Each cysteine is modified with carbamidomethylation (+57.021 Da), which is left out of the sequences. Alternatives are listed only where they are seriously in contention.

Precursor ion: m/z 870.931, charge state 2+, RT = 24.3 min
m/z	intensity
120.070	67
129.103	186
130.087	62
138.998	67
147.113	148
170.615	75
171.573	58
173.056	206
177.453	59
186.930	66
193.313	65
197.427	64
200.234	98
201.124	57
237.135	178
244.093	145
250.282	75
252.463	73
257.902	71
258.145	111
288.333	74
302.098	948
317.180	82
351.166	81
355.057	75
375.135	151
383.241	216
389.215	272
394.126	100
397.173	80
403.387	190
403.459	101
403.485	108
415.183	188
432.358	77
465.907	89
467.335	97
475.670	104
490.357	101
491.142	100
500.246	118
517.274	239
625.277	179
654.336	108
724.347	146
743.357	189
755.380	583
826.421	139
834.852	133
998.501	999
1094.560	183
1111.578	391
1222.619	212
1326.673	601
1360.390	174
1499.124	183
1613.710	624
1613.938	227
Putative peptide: DGELSQLKDTHQNQK - 99%
Elemental formula: C71H117N23O28
Matched intensity: 56%
Measured neutral mass: 1739.847 Da
Order not fixed by the main ion series: D1-G2, S5-Q6, K8-D9, N13-Q14
What each peak is:
120.070	67	none
129.103	186	y1-H2O
130.087	62	y1-NH3
138.998	67	none
147.113	148	y1
170.615	75	none
171.573	58	none
173.056	206	b2
177.453	59	none
186.930	66	none
193.313	65	none
197.427	64	none
200.234	98	none
201.124	57	internal-LS
237.135	178	none
244.093	145	none
250.282	75	none
252.463	73	none
257.902	71	none
258.145	111	y2-NH3
288.333	74	none
302.098	948	b3
317.180	82	none
351.166	81	none
355.057	75	none
375.135	151	none
383.241	216	none
389.215	272	y3
394.126	100	none
397.173	80	b4-H2O
403.387	190	none
403.459	101	none
403.485	108	none
415.183	188	b4
432.358	77	none
465.907	89	none
467.335	97	none
475.670	104	none
490.357	101	none
491.142	100	none
500.246	118	y4-NH3
517.274	239	y4
625.277	179	none
654.336	108	y5
724.347	146	none
743.357	189	b7
755.380	583	y6
826.421	139	none
834.852	133	none
998.501	999	y8
1094.560	183	y9-NH3
1111.578	391	y9
1222.619	212	y10-NH3
1326.673	601	y11
1360.390	174	none
1499.124	183	none
1613.710	624	none
1613.938	227	none

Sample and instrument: The sample originates from Schistosoma mansoni. Sample conditions: material: esophageal fragment; time: adult, 45 days after mouse infection. The sample was digested using trypsin.